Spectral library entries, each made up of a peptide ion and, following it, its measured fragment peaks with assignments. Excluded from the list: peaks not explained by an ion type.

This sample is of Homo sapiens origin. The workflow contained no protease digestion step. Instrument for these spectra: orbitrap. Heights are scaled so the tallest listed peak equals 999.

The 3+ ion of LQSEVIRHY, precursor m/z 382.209
x = 86.097 RelativeIntensity = 999 annotation = Imm-L/I
x = 588.325 RelativeIntensity = 267 annotation = y4
x = 687.394 RelativeIntensity = 256 annotation = y5
x = 136.076 RelativeIntensity = 191 annotation = Imm-Y
x = 475.242 RelativeIntensity = 162 annotation = y3
x = 1144.610 RelativeIntensity = 151 annotation = precursor
x = 217.083 RelativeIntensity = 140 annotation = int. SE
x = 110.072 RelativeIntensity = 137 annotation = Imm-H
x = 189.088 RelativeIntensity = 111 annotation = int. SE-CO
x = 182.082 RelativeIntensity = 97 annotation = y1
x = 816.435 RelativeIntensity = 93 annotation = y6
x = 507.756 RelativeIntensity = 84 annotation = y8-NH3²⁺
x = 84.045 RelativeIntensity = 69 annotation = Imm-E-H2O
x = 102.055 RelativeIntensity = 60 annotation = Imm-E
x = 319.141 RelativeIntensity = 59 annotation = y2
x = 507.260 RelativeIntensity = 54 annotation = y8-H2O²⁺
x = 242.151 RelativeIntensity = 44 annotation = b2
x = 225.125 RelativeIntensity = 44 annotation = b2-NH3
x = 903.471 RelativeIntensity = 42 annotation = y7
x = 101.071 RelativeIntensity = 40 annotation = Imm-Q
x = 198.087 RelativeIntensity = 35 annotation = int. QS-H2O
x = 199.072 RelativeIntensity = 31 annotation = int. SE-H2O
x = 452.242 RelativeIntensity = 28 annotation = y7²⁺
x = 344.202 RelativeIntensity = 26 annotation = y5²⁺
x = 270.192 RelativeIntensity = 21 annotation = int. IR
x = 369.263 RelativeIntensity = 21 annotation = int. VIR
x = 216.099 RelativeIntensity = 20 annotation = int. QS
x = 506.318 RelativeIntensity = 18 annotation = int. VIRH
x = 316.151 RelativeIntensity = 16 annotation = int. SEV
x = 294.168 RelativeIntensity = 10 annotation = int. RH
Conf.: 99%

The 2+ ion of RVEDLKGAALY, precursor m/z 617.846
x = 86.097 RelativeIntensity = 999 annotation = Imm-L/I
x = 136.076 RelativeIntensity = 879 annotation = Imm-Y
x = 500.247 RelativeIntensity = 679 annotation = b4
x = 1025.609 RelativeIntensity = 635 annotation = a10
x = 182.082 RelativeIntensity = 478 annotation = y1
x = 741.426 RelativeIntensity = 441 annotation = b6
x = 613.330 RelativeIntensity = 438 annotation = b5
x = 912.529 RelativeIntensity = 391 annotation = a9
x = 869.489 RelativeIntensity = 355 annotation = b8
x = 940.514 RelativeIntensity = 346 annotation = b9
x = 200.103 RelativeIntensity = 251 annotation = int. GAA
x = 295.167 RelativeIntensity = 199 annotation = y2
x = 112.087 RelativeIntensity = 143 annotation = Imm-R-NH3
x = 328.198 RelativeIntensity = 129 annotation = int. KGAA
x = 1053.609 RelativeIntensity = 112 annotation = b10
x = 313.188 RelativeIntensity = 62 annotation = int. GAAL
x = 385.219 RelativeIntensity = 53 annotation = b3
x = 102.056 RelativeIntensity = 51 annotation = Imm-E
x = 390.719 RelativeIntensity = 50 annotation = b7-H2O²⁺
x = 256.177 RelativeIntensity = 50 annotation = b2
x = 798.451 RelativeIntensity = 41 annotation = b7
x = 101.108 RelativeIntensity = 34 annotation = Imm-K
x = 228.181 RelativeIntensity = 33 annotation = a2
Conf.: 99%